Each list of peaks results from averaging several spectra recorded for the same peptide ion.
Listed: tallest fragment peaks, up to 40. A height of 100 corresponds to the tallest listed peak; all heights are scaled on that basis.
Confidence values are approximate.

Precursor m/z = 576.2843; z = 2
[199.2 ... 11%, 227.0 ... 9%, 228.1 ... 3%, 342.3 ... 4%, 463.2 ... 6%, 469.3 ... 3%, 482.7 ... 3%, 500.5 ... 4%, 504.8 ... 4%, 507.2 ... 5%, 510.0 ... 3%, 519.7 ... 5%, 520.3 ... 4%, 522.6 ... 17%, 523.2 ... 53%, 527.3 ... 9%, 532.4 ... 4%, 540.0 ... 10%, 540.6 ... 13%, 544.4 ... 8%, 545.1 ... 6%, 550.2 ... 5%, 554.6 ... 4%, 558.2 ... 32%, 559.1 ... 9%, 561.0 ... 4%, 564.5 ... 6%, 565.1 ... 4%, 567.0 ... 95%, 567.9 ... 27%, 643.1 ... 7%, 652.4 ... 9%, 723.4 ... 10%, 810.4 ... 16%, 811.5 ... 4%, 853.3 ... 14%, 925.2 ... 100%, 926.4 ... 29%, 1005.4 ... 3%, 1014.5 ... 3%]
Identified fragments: 199.2 (a2), 227.0 (b2), 342.3 (b3), 463.2 (y8²⁺), 500.5 (b5), 519.7 (y9²⁺), 567.0 (prec-H2O²⁺), 652.4 (y5), 723.4 (y6), 810.4 (y7), 811.5 (y7+i), 925.2 (y8), 1005.4 (b9)
Ranking:
* LIDSAM[Oxidation]QTEK (99%)
Mods: oxidation on M6 | Formula: C47H82N12O19S | Bonds covered: 6 of 9 | Source protein: Oxysterol-binding protein homolog C2F12.05c (SPBC2F12.05c, O14340) | Protein's organism: Schizosaccharomyces pombe | Order not fixed by the main ion series: M6-E9

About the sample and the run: Organism(s): Schizosaccharomyces pombe. For these spectra the fragmentation method was CID. Low-resolution MS/MS; allow 0.5 m/z on fragment masses.